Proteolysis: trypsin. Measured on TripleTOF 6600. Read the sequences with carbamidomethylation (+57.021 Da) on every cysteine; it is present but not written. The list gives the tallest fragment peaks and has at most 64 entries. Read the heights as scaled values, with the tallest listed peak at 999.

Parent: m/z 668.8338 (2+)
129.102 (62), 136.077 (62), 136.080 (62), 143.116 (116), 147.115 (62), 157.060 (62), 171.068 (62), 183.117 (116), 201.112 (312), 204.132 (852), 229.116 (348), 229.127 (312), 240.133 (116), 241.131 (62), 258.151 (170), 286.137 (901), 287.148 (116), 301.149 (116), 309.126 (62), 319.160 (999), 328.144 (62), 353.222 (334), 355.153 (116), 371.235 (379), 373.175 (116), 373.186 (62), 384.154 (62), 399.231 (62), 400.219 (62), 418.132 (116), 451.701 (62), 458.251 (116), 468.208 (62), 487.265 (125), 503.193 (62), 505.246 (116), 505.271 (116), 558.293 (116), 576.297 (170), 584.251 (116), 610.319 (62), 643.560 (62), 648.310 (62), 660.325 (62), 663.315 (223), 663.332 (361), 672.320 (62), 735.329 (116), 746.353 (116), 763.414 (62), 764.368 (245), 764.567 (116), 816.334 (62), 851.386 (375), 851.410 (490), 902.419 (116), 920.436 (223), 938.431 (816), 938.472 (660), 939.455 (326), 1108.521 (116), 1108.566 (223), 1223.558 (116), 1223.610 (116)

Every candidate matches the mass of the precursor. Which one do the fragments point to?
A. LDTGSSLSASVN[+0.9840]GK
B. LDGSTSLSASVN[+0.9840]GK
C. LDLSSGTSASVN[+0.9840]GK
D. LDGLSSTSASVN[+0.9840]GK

The answer is D. The number of matched b and y ions is 9 for A, 11 for B, 10 for C and 14 for D.

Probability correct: 99%
Ion assignments: {"319.160": "y3", "286.137": "b3", "204.132": "y2", "938.431": "y10", "851.410": "y9", "663.332": "y7", "229.116": "b2", "764.368": "y8", "920.436": "y10-H2O", "1108.566": "y12", "258.151": "a3", "576.297": "y6", "487.265": "y5-H2O", "301.149": "y3-H2O", "373.175": "internal-DGLS", "505.271": "y5", "558.293": "y6-H2O", "746.353": "y8-H2O", "1223.558": "y13", "129.102": "y1-H2O", "147.115": "y1", "399.231": "b4", "400.219": "y4-H2O", "660.325": "parent-NH3++"}